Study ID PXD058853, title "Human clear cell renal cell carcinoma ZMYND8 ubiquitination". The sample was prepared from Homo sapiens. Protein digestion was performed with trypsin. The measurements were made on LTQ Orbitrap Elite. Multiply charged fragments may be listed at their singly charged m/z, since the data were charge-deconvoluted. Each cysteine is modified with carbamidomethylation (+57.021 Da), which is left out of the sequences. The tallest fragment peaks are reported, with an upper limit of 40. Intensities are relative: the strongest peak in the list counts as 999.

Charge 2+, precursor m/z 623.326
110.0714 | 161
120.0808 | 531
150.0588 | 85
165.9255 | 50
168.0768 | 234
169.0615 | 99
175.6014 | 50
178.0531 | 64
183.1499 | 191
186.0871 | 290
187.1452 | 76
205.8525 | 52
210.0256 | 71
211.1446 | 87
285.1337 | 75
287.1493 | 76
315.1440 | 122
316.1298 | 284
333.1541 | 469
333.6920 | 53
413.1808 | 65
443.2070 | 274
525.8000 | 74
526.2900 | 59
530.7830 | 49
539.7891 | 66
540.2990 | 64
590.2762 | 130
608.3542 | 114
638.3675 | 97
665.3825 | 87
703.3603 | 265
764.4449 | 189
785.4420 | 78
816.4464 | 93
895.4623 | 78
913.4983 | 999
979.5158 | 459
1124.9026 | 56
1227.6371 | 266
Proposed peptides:
1) QGFPIIFHGVM 0.99
Chemical formula: C60H88N14O13S
Calculated mass: 1244.6376 Da
Bonds covered: 7 of 10
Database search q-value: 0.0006
Protein match: Helicase MOV-10 (MOV10, Q9HCE1)
Species: Homo sapiens
Peptide ends: one end was not made by the enzyme
Marked peaks:
  110.0714 imm. H
  120.0808 imm. F
  150.0588 y1
  168.0768 b2-H2O
  169.0615 b2-NH3
  183.1499 int(PI-CO)
  186.0871 b2
  211.1446 int(PI)
  285.1337 int(FH)
  315.1440 b3-H2O
  316.1298 b3-NH3
  333.1541 b3
  413.1808 b4-NH3
  443.2070 y4
  530.7830 y9++
  539.7891 b10-H2O++
  590.2762 y5
  608.3542 int(PIIFH)
  638.3675 b6-H2O
  665.3825 int(PIIFHG)
  703.3603 y6
  785.4420 b7-H2O
  816.4464 y7
  913.4983 y8
  979.5158 b9-H2O